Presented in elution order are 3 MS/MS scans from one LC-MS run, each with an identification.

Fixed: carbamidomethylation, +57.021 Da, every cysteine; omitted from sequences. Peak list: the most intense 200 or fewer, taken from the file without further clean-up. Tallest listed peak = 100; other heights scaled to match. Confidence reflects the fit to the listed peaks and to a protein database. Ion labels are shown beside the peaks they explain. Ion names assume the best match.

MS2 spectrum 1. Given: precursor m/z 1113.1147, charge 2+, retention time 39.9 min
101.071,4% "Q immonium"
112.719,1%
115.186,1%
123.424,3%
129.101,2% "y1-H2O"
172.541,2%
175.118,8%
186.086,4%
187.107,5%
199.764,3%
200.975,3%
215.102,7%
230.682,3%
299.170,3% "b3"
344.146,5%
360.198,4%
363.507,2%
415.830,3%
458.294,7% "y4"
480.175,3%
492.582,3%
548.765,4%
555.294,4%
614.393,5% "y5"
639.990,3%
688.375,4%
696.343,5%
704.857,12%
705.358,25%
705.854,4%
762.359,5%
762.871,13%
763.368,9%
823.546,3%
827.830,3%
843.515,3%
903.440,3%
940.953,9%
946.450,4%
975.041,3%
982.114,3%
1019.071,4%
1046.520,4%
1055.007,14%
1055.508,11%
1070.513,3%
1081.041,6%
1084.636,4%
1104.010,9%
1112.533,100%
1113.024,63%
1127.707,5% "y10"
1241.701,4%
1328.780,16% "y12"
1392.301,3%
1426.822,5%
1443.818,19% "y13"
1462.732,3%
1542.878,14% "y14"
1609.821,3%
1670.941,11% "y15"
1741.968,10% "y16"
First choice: GLQGQAQVDSNSSLILRPLTK - probable
Matched intensity: 19%

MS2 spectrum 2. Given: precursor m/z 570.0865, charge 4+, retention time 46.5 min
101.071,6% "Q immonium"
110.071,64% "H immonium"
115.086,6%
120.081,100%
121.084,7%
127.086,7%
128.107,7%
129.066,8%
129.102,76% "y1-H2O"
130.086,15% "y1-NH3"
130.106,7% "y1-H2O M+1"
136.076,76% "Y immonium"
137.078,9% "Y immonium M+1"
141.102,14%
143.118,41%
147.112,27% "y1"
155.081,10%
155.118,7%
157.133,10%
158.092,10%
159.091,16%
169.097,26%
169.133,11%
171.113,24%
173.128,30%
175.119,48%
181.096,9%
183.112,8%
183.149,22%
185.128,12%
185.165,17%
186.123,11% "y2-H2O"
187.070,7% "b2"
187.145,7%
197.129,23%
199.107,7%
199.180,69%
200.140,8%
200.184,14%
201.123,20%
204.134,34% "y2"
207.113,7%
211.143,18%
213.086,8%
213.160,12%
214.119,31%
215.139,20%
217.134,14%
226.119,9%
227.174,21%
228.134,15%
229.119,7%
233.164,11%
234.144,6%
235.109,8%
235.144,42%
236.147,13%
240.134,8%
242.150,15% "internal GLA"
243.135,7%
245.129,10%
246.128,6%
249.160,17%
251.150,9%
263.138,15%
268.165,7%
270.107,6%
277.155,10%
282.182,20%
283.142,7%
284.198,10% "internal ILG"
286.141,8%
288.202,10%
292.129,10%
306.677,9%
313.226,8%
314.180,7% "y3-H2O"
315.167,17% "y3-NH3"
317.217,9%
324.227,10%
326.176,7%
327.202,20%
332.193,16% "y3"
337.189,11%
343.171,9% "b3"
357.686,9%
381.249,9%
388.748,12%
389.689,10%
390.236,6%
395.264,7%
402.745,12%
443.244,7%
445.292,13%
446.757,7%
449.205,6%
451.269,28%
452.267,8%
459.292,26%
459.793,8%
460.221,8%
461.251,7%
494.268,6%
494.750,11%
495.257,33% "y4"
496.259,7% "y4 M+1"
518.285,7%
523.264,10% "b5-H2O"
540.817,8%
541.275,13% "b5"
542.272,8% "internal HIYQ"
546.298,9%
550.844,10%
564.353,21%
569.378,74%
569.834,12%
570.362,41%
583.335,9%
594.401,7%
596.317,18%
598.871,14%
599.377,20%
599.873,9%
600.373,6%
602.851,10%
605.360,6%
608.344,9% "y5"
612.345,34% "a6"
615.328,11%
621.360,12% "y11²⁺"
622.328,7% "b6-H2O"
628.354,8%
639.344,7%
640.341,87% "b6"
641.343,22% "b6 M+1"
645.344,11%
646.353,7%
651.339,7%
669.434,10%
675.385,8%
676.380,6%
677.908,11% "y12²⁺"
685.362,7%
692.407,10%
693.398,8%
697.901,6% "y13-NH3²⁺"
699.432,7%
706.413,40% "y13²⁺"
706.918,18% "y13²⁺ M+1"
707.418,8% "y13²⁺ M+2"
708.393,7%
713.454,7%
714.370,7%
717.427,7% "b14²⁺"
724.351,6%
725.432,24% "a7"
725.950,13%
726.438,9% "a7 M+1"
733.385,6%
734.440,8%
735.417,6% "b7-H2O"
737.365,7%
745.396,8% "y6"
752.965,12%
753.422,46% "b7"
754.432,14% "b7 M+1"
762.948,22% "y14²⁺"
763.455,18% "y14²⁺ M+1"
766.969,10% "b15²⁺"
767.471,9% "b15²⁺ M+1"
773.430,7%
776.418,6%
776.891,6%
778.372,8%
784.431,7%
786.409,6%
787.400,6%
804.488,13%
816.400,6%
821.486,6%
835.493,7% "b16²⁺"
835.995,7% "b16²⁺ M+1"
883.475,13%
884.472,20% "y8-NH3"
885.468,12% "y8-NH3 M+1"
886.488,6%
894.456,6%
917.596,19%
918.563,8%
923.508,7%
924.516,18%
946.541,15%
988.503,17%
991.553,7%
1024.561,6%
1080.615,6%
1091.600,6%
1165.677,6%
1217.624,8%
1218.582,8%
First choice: EGRPTVILGLALRGVHIYQGK - secure
Matched intensity: 33%

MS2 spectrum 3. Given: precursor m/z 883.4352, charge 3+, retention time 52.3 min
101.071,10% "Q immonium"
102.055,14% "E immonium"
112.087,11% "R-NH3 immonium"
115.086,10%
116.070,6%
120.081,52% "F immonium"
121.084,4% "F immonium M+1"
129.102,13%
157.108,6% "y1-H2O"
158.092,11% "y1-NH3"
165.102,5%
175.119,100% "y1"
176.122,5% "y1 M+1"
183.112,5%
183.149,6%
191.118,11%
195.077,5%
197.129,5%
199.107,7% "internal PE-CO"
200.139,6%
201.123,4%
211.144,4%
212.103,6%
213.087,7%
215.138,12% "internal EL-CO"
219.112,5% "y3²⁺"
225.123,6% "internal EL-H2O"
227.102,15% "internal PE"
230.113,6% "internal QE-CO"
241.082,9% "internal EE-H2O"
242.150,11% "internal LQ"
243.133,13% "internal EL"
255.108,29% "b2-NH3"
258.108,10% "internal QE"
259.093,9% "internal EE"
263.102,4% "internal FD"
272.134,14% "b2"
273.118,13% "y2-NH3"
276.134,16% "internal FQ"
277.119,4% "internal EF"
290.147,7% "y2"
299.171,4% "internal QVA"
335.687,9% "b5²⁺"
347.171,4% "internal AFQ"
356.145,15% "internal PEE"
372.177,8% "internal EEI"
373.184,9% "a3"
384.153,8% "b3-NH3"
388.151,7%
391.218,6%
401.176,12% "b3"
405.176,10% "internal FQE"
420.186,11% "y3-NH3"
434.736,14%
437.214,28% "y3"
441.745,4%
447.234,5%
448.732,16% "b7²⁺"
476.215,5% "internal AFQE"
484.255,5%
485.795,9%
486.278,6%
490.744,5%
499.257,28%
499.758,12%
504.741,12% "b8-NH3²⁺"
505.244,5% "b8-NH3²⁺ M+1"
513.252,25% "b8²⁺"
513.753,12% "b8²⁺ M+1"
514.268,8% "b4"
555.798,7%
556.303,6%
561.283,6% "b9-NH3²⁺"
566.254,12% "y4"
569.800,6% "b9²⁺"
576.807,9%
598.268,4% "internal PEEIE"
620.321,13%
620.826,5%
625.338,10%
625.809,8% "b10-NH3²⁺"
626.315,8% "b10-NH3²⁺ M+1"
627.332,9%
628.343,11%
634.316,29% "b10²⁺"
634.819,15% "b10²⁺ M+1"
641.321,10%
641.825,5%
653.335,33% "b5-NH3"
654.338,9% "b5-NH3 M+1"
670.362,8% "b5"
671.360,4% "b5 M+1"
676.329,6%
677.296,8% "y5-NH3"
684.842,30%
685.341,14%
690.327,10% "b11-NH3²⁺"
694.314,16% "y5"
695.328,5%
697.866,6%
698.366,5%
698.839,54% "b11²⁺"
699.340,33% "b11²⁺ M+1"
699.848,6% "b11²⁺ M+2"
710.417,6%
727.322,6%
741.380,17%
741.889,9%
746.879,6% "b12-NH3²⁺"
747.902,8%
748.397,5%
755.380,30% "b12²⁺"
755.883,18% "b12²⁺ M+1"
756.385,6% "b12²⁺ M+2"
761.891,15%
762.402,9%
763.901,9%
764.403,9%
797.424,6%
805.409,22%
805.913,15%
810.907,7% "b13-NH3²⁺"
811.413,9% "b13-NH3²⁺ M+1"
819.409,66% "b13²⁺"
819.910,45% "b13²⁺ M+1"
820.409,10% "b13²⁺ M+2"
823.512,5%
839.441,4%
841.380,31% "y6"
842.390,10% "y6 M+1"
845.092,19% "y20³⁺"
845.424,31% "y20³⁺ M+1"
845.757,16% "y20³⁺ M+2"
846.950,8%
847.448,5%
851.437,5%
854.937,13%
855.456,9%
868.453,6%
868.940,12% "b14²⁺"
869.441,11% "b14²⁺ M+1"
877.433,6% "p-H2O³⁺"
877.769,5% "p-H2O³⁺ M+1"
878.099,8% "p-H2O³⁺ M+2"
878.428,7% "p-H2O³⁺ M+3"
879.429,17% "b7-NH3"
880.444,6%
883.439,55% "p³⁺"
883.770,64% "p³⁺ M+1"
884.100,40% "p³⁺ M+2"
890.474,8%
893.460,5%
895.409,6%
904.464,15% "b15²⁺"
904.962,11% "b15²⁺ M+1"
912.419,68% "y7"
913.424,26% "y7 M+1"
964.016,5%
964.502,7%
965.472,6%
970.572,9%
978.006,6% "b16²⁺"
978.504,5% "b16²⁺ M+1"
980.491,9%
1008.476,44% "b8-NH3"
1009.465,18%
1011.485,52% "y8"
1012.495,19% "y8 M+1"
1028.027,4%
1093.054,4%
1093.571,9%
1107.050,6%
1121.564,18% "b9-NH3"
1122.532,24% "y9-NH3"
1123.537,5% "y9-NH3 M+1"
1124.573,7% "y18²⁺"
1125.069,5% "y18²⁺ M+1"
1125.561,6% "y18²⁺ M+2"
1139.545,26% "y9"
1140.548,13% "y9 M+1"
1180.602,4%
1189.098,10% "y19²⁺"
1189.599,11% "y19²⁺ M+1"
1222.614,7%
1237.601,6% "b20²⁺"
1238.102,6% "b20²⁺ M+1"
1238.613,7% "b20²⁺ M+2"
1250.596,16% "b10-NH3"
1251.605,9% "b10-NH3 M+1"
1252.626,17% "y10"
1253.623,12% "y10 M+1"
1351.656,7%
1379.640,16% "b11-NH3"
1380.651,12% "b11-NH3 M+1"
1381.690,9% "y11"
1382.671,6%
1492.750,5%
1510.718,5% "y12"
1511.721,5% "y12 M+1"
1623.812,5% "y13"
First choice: DRELRPEEIEELQVAFQEFDR - secure
Matched intensity: 74%

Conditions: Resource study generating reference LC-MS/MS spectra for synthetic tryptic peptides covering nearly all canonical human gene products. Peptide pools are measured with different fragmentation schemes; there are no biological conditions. The method of fragmentation was HCD. Source: synthetic peptides.